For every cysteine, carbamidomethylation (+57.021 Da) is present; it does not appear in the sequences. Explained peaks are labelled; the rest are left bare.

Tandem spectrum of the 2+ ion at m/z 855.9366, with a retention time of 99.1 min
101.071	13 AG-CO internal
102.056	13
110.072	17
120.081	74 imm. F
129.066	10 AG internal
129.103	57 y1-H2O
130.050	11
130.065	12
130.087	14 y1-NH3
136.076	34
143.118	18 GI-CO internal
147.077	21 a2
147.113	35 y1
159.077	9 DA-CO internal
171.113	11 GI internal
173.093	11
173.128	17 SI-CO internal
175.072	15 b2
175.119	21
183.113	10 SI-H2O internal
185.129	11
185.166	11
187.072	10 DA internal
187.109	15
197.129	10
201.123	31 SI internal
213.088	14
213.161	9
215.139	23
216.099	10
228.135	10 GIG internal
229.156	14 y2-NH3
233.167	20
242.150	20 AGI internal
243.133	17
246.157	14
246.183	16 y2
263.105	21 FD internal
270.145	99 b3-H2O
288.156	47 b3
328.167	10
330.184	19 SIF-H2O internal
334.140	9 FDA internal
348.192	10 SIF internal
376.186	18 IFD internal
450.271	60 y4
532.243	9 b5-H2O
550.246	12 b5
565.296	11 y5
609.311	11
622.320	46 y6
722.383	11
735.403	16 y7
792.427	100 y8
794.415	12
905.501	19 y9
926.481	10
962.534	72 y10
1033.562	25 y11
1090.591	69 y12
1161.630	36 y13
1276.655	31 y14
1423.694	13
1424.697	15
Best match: SSIFDAGAGIGLGDGFVK, almost certain
PTMs: none
Calculated mass: 1709.8625 Da
Precursor error: -2.2 ppm
Bond coverage: 15 of 17
From protein: Glyceraldehyde-3-phosphate dehydrogenase (AXG93_4666s1030, A0A176W3A2)
Protein's organism: Marchantia polymorpha
Neutral mass: 1709.859 Da

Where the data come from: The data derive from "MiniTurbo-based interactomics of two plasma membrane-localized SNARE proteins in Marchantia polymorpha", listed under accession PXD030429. Organism of origin: Marchantia polymorpha. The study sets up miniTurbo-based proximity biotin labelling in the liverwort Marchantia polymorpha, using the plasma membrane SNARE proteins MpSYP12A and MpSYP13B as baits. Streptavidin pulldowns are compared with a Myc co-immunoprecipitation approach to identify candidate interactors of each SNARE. The enzyme used for digestion was trypsin. Spectra were recorded on Q Exactive using HCD fragmentation.